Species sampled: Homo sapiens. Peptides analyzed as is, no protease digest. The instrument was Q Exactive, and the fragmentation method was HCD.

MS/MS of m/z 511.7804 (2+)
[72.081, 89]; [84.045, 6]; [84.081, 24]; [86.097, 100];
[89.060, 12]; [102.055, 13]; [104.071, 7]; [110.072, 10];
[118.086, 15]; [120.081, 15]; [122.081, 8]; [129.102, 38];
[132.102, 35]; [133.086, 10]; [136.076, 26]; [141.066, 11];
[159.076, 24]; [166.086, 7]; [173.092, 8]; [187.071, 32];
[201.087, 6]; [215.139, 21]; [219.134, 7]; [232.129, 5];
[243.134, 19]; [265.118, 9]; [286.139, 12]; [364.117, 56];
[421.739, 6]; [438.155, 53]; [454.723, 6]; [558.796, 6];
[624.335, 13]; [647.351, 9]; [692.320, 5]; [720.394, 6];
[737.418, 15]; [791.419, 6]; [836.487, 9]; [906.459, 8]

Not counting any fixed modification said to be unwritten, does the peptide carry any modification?
No, nothing to report.

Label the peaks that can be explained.
118.086 y1 +V, 232.129 y2 +N, 624.335 y5 +KTY, 737.418 y6 +L, 836.487 y7 +V, 187.071 b2 +GE, 286.139 b3 +V, 720.394 y6-NH3, 159.076 a2, 265.118 internal TY, 72.081 V immonium, 84.045 E-H2O immonium, 84.081 K-NH3 immonium, 86.097 L/I immonium, 102.055 E immonium, 136.076 Y immonium

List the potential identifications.
GEVLKTYNV, probability 99%

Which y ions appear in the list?
y1, y2, y5, y6 and y7.

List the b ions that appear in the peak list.
b2 and b3.

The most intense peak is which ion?
Peak m/z 86.097 -> L/I immonium: the immonium ion of leucine or isoleucine.

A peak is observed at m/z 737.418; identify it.
m/z 737.418: y6, the last 6 residues (LKTYNV), charge 1+.